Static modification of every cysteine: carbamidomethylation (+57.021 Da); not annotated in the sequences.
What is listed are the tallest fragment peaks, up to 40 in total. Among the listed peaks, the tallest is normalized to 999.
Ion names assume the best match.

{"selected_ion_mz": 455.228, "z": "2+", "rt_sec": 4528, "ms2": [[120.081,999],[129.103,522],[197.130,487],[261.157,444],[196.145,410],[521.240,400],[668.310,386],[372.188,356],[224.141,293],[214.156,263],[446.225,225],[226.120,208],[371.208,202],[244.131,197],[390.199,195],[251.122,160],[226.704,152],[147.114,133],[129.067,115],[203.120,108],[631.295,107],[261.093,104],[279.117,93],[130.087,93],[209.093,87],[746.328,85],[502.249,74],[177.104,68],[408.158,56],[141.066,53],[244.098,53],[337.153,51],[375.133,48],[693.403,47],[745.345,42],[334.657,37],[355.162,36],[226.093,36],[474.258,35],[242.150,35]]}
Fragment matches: 147.11 [y1], 261.16 [y2], 390.20 [y3], 521.24 [y4], 668.31 [y5], 334.66 [y5++], 242.15 [b2], 129.10 [y1-H2O], 130.09 [y1-NH3], 244.13 [y2-NH3], 224.14 [b2-H2O], 371.21 [b3-H2O], 372.19 [b3-NH3], 502.25 [b4-H2O], 631.30 [b5-H2O], 745.35 [b6-H2O], 746.33 [b6-NH3], 214.16 [a2], 446.23 [prec-H2O++], 251.12 [internal FM-CO], 261.09 [internal ME], 279.12 [internal FM], 375.13 [internal MEN], 408.16 [internal FME], 120.08 [imm F]
Leading candidate: QLFMENK
Certainty: confident
Modified residues: none
Calculated mass: 908.4426 Da
Matched intensity: 74%
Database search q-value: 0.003

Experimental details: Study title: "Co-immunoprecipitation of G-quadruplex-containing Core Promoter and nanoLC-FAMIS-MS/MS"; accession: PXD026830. Source organism: Homo sapiens. enzyme=trypsin. The instrument in this experiment was Orbitrap Exploris 480; ions were fragmented by HCD.